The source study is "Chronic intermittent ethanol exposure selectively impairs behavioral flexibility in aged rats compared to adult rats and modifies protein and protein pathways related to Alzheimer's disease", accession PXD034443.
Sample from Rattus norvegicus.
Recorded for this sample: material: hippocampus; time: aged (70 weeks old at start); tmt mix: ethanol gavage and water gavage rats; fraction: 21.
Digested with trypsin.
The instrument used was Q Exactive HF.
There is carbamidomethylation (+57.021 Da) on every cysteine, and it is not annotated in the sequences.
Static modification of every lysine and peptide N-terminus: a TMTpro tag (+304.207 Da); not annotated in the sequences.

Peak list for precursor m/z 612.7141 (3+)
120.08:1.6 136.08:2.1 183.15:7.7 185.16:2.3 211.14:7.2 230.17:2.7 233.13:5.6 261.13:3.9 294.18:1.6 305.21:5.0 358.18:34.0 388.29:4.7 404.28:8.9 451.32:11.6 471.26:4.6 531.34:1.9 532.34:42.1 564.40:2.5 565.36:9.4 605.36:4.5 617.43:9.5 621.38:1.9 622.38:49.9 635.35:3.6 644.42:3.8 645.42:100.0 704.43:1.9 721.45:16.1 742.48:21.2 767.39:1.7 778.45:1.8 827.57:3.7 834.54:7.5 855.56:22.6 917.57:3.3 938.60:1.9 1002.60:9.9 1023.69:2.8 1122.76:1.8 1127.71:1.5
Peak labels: y1 (451.32), y2 (565.36), y3 (622.38), y4 (721.45), y5 (834.54), b1 (404.28), b2 (532.34), b3 (645.42), b4 (742.48), b5 (855.56), b6 (1002.60), y3-NH3 (605.36), y4-NH3 (704.43), y6-CH4SO (917.57), y8-CH4SO (1127.71), b6-CH4SO (938.60), a3 (617.43), a5 (827.57), int IP-CO (183.15), int IP (211.14), int IM(+15.99)-CO (233.13), int IM(+15.99) (261.13), int PIM(+15.99) (358.18), int IPIM(+15.99) (471.26), tag ion (305.21)
Assignment: VQIPIM(+15.99)LVGNK
Assignment confidence: very strong, 99%
Modifications: oxidation on M6; Molecular formula: C71[13C]14H148N16[15N]4O21S; Calculated mass: 1835.1200 Da; Error: +0.3 ppm; Bonds covered: 10 of 10; Protein match: GTP-binding protein Rheb (Rheb, Q62639); Position in protein: 110-120; Species: Rattus norvegicus; Stretches of unproven order: none